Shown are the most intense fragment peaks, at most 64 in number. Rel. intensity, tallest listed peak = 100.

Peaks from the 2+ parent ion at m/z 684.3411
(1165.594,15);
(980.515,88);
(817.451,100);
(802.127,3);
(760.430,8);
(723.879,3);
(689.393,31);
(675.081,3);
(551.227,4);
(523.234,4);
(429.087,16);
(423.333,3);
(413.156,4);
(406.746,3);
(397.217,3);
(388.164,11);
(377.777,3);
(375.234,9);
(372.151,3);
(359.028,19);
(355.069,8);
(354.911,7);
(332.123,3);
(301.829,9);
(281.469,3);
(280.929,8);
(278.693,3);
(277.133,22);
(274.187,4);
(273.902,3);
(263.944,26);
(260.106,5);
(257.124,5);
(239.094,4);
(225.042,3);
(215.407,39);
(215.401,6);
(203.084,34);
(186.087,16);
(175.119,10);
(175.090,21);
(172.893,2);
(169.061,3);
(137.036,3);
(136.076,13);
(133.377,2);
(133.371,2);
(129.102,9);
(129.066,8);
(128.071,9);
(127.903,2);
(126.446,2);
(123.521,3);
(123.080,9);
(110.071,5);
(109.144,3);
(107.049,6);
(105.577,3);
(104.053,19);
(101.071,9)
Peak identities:
mz,ion
175.119,y(1) +R
274.187,y(2) +V
375.234,y(3) +T
689.393,y(6) +SQV
760.430,y(7) +A
817.451,y(8) +G
980.515,y(9) +Y
1165.594,y(11) +GQ
203.084,b(2) +MA
260.106,b(3) +G
388.164,b(4) +Q
551.227,b(5) +Y
175.090,a(2)
523.234,a(5)
129.066,int. AG
186.087,int. GQ
257.124,int. AGQ
101.071,imm. Q
104.053,imm. M
136.076,imm. Y
Top hit: MAGQYGASQVTVR (0.99)
Mods: none | Chemical formula: C57H94N18O19S | Calculated monoisotopic mass: 1366.6663 Da | Bonds covered: 9 of 12 | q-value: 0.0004 | Protein: Large ribosomal subunit protein uL3 (rplC, P73320) | Protein's organism: Synechocystis sp.

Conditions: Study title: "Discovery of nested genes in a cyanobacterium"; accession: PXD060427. Sample: Synechocystis sp. PCC 6803. Sample conditions: strain: PCC 6803 wild type; material: cells; genotype: wild type carrying rhamnose-inducible FLAG-tagged protein plasmid; medium: CD medium, high-density cultivation; time: 24 h after rhamnose induction; extract: anti-FLAG co-immunoprecipitation eluate. Proteins were digested with trypsin. Run on Q Exactive HF. Fragment m/z values are singly charged equivalents where a charge could be assigned, and as recorded otherwise.